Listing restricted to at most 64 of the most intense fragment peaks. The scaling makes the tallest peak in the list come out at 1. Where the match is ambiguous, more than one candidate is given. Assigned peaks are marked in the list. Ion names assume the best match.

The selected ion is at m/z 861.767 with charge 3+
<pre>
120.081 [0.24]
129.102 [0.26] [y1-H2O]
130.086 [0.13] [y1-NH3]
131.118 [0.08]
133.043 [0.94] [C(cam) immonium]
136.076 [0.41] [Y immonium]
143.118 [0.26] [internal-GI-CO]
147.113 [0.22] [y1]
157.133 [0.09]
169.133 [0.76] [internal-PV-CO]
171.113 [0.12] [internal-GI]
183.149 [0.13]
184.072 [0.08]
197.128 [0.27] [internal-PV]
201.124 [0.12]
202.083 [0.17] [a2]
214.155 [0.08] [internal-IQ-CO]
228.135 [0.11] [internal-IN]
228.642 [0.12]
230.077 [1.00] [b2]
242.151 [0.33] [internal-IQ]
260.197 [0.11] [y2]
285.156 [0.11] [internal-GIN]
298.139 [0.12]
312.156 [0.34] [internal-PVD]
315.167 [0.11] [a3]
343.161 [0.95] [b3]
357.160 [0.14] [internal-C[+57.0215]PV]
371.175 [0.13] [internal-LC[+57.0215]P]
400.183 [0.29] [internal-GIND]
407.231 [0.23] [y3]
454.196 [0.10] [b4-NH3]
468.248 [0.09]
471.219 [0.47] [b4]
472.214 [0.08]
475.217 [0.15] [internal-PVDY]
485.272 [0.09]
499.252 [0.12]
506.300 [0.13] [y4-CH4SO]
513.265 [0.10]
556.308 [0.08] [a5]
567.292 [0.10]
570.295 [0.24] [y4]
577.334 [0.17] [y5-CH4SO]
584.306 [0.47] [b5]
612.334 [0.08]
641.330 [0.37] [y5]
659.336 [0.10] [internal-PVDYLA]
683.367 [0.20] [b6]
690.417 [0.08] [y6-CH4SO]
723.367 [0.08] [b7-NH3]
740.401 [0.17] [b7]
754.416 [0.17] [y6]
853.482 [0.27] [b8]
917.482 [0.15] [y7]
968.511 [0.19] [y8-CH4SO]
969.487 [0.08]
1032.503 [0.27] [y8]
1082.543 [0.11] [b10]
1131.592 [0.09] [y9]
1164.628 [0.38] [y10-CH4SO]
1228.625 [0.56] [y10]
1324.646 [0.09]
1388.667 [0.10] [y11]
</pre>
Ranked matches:
1. NDIQIVGINDLC[+57.0215]PVDYLAYM[+15.9949]LK | 99%
Molecular formula: C115H183N27O36S2; Calculated monoisotopic mass: 2582.2760 Da; Bond coverage: 19 of 21; Residues whose order the peaks leave open: N1-D2, N9-D10

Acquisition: Proteins were cut into peptides with trypsin. MS instrument: Q Exactive HF | fragmentation: HCD.